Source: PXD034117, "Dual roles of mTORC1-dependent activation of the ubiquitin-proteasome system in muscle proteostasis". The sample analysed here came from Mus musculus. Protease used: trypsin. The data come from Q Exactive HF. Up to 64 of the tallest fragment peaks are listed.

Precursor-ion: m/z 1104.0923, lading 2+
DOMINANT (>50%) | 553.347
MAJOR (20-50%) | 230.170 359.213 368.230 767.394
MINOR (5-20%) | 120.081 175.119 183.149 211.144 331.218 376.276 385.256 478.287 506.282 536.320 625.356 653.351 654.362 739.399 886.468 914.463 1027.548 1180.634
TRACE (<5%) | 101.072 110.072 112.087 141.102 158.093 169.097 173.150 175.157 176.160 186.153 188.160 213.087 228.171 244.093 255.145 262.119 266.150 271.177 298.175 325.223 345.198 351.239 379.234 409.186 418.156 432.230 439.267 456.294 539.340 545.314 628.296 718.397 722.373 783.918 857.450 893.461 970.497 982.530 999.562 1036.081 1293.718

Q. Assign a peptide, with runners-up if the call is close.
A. [TMT6plex]-EFFNFLPLSSQDPAPIR [0.99]

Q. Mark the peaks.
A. 175.119 is y1, 385.256 is y3, 456.294 is y4, 553.347 is y5, 970.497 is y9, 1180.634 is y11, 1293.718 is y12, 359.213 is b1, 506.282 is b2, 653.351 is b3, 767.394 is b4, 914.463 is b5, 1027.548 is b6, 158.093 is y1-NH3, 271.177 is y2-NH3, 368.230 is y3-NH3, 439.267 is y4-NH3, 536.320 is y5-NH3, 331.218 is a1, 478.287 is a2, 625.356 is a3, 739.399 is a4, 886.468 is a5, 141.102 is int(PA-CO), 169.097 is int(PA), 183.149 is int(LP-CO), 211.144 is int(LP), 213.087 is int(DP), 244.093 is int(QD), 262.119 is int(FN), 266.150 is int(PAP), 298.175 is int(PLS), 379.234 is int(PAPI), 409.186 is int(FFN), 418.156 is int(SSQD), 628.296 is int(PLSSQD), 101.072 is immonium Q, 112.087 is immonium R-NH3, 120.081 is immonium F, 230.170 is tag ion

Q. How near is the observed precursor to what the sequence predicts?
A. Theoretical m/z = 1104.0885, thus error = +3.4 ppm.

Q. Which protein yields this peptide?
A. Propionyl-CoA carboxylase beta chain, mitochondrial (Pccb, Q99MN9), residues 275 to 291.

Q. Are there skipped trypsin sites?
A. Count: 0.